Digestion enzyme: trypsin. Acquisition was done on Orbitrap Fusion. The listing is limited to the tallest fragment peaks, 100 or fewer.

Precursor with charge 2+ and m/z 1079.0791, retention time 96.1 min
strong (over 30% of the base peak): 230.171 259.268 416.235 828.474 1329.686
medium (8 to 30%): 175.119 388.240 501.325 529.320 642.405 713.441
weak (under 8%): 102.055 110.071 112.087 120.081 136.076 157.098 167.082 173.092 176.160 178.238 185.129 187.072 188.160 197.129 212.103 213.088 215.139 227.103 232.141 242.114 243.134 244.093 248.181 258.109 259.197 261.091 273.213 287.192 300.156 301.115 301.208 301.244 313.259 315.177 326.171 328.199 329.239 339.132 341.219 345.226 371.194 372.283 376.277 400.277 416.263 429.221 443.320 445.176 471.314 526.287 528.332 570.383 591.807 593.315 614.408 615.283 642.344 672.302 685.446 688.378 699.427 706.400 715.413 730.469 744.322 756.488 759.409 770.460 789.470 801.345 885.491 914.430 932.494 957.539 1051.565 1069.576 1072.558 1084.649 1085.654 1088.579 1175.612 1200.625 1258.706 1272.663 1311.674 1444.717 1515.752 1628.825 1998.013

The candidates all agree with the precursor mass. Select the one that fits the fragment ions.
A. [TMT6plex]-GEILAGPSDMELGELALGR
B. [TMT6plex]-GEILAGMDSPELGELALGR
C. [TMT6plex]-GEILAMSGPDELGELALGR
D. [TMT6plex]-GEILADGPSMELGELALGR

Option D: [TMT6plex]-GEILADGPSMELGELALGR. Matching b and y ions: 18 for A, 16 for B, 16 for C and 21 for D.

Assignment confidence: 0.99
Interpreted peaks: [(102.055, "imm(E)"), (112.087, "imm(R-NH3)"), (175.119, "y1+"), (185.129, "internal LA"), (187.072, "internal AD"), (215.139, "internal EI-CO"), (230.171, "tag ion"), (232.141, "y2+"), (242.114, "internal GPS"), (243.134, "internal EI"), (244.093, "internal ADG"), (259.197, "a1+"), (261.091, "internal ME"), (287.192, "b1+"), (300.156, "internal LAD"), (328.199, "y3-NH3+"), (345.226, "y3+"), (371.194, "internal GELA"), (388.240, "a2+"), (416.235, "b2+"), (416.263, "y4+"), (445.176, "internal PSME"), (501.325, "a3+"), (529.320, "b3+"), (614.408, "a4+"), (615.283, "internal PSMELG"), (642.405, "b4+"), (685.446, "a5+"), (713.441, "b5+"), (715.413, "y7+"), (828.474, "b6+"), (885.491, "b7+"), (957.539, "y9+"), (1051.565, "b9-H2O+"), (1069.576, "b9+"), (1088.579, "y10+"), (1175.612, "y11+"), (1200.625, "b10+"), (1272.663, "y12+"), (1311.674, "y13-H2O+"), (1329.686, "y13+"), (1444.717, "y14+"), (1515.752, "y15+")]